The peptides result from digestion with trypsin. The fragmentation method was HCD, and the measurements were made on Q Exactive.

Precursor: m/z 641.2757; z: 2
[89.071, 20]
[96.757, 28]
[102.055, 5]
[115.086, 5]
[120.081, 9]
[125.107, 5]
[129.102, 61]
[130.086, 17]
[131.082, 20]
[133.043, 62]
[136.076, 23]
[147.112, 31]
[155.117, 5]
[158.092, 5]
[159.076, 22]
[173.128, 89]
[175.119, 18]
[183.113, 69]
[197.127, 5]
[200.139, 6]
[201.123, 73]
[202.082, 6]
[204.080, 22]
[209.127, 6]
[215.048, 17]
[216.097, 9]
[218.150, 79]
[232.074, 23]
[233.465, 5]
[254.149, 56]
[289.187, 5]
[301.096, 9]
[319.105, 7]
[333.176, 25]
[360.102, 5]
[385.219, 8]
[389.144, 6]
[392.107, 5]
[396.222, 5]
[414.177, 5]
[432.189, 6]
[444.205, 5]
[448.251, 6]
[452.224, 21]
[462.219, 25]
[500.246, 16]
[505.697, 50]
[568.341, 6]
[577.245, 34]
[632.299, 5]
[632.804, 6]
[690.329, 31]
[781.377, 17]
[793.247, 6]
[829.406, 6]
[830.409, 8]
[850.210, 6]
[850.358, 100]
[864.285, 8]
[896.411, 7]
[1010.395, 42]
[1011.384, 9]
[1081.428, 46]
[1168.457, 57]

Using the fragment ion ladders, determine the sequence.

Precursor (2+) at m/z 641.2757: neutral mass 1280.537 Da.

Series: y; read from: C-terminus; start: water plus a proton (19.018):
y1 147.112: +128.094 = K
y2 218.150: +71.038 = A
y3 333.176: +115.026 = D
y4 462.219: +129.043 = E
y5 577.245: +115.026 = D
y6 690.329: +113.084 = L/I
y7 850.358: +160.029 = C(+57.02)
y8 1010.395: +160.037 = C(+57.02)
y9 1081.428: +71.033 = A
y10 1168.457: +87.029 = S
MH+ minus the last y ion: 113.09 = L/I

b ladder, read from the N-terminal end, beginning with a proton (1.007):
b2 201.123: +200.116 = a gap, perhaps L/I + S, or T + V
b4 432.189: +231.066 = a gap, perhaps A + C(+57.02)

The peptide comes out as ISAC(+57.02)C(+57.02)LDEDAK, calculated mass 1280.538 Da. The mass differences alone cannot distinguish L from I.

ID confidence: secure
Interpreted peaks: 102.055: imm E | 129.102: y1-H2O | 130.086: y1-NH3 | 131.082: internal-SA-CO | 133.043: imm C(cam) | 147.112: y1 | 159.076: internal-SA | 173.128: a2 | 183.113: b2-H2O | 200.139: y2-H2O | 201.123: b2 | 204.080: internal-AC(+57.02)-CO | 218.150: y2 | 232.074: internal-AC(+57.02) | 254.149: b3-H2O | 301.096: internal-SAC(+57.02)-H2O | 319.105: internal-SAC(+57.02) | 333.176: y3 | 360.102: internal-DED | 392.107: internal-AC(+57.02)C(+57.02) | 414.177: b4-H2O | 432.189: b4 | 444.205: y4-H2O | 462.219: y4 | 505.697: y8++ | 577.245: y5 | 690.329: y6 | 850.358: y7 | 1010.395: y8 | 1081.428: y9 | 1168.457: y10